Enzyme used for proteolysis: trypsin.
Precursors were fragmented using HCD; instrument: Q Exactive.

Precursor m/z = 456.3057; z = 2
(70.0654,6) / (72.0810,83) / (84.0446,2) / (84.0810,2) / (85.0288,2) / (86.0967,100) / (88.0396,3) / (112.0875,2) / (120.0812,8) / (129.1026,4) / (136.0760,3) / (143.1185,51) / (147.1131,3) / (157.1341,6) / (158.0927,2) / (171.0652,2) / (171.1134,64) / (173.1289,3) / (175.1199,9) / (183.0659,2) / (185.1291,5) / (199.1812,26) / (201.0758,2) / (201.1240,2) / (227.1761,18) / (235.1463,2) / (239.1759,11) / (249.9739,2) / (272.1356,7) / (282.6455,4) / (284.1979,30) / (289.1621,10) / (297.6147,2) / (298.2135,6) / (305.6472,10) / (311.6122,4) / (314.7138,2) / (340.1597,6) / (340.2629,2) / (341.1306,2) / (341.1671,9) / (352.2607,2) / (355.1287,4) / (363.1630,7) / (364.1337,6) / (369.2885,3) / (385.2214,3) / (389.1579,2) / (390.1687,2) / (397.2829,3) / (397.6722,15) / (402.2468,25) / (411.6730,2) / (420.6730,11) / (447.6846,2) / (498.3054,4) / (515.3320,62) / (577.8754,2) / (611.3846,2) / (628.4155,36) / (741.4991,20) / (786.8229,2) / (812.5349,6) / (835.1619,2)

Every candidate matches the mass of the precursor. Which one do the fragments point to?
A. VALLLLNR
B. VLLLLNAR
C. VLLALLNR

A, namely VALLLLNR. Matches (b and y ions) = 11 for A, 2 for B and 6 for C.

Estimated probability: 99%
Labelled peaks:
175.12 → y1
289.16 → y2
402.25 → y3
515.33 → y4
628.42 → y5
314.71 → y5^2
741.50 → y6
812.53 → y7
171.11 → b2
284.20 → b3
397.28 → b4
158.09 → y1-NH3
272.14 → y2-NH3
385.22 → y3-NH3
498.31 → y4-NH3
611.38 → y5-NH3
143.12 → a2
369.29 → a4
157.13 → int. AL-CO
185.13 → int. AL
199.18 → int. LL-CO
227.18 → int. LL
298.21 → int. ALL
340.26 → int. LLL
72.08 → Imm-V
86.10 → Imm-L/I
112.09 → Imm-R-NH3